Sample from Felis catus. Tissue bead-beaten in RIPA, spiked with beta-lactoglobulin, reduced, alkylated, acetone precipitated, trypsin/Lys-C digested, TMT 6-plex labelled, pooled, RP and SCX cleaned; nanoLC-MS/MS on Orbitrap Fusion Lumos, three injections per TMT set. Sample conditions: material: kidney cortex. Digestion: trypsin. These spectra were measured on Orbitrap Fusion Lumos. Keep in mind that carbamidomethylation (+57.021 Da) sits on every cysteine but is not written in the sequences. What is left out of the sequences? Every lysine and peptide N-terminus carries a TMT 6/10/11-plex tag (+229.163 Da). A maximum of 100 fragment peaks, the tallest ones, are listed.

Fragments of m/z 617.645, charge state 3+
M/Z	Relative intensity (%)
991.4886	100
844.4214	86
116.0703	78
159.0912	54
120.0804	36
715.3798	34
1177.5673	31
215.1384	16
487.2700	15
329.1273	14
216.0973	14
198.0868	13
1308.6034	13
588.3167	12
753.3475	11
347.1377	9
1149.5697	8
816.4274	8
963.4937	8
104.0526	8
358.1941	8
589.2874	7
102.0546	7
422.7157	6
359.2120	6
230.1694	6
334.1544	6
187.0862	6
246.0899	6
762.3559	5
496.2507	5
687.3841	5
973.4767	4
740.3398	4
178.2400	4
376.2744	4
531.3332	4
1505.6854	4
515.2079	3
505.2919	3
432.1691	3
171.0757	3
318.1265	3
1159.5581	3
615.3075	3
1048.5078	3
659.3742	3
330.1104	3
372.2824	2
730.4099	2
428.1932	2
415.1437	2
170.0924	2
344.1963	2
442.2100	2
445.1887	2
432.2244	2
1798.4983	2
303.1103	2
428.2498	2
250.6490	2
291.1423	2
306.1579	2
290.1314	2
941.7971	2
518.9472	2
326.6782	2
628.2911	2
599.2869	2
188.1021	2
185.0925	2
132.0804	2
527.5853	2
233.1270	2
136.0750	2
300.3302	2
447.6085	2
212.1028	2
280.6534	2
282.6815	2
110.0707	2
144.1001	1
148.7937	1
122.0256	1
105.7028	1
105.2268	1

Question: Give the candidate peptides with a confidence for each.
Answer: EQEVEFWMNTIVP 99%

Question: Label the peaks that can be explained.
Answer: 102.0546 is imm E, 104.0526 is imm M, 116.0703 is y1, 120.0804 is imm F, 159.0912 is imm W, 188.1021 is int(NT-CO), 198.0868 is int(NT-H2O), 215.1384 is y2, 216.0973 is int(NT), 230.1694 is whole tag, 246.0899 is int(MN), 290.1314 is int(WM-CO), 306.1579 is int(FW-CO), 318.1265 is int(WM), 329.1273 is int(MNT-H2O), 334.1544 is int(FW), 347.1377 is int(MNT), 359.2120 is b1, 428.2498 is int(NTIV), 432.1691 is int(WMN), 487.2700 is b2, 588.3167 is a3, 599.2869 is b3-NH3, 687.3841 is a4, 715.3798 is b4, 816.4274 is a5, 844.4214 is b5, 963.4937 is a6, 973.4767 is b6-H2O, 991.4886 is b6, 1149.5697 is a7, 1159.5581 is b7-H2O, 1177.5673 is b7, 1308.6034 is b8, 1505.6854 is b10-H2O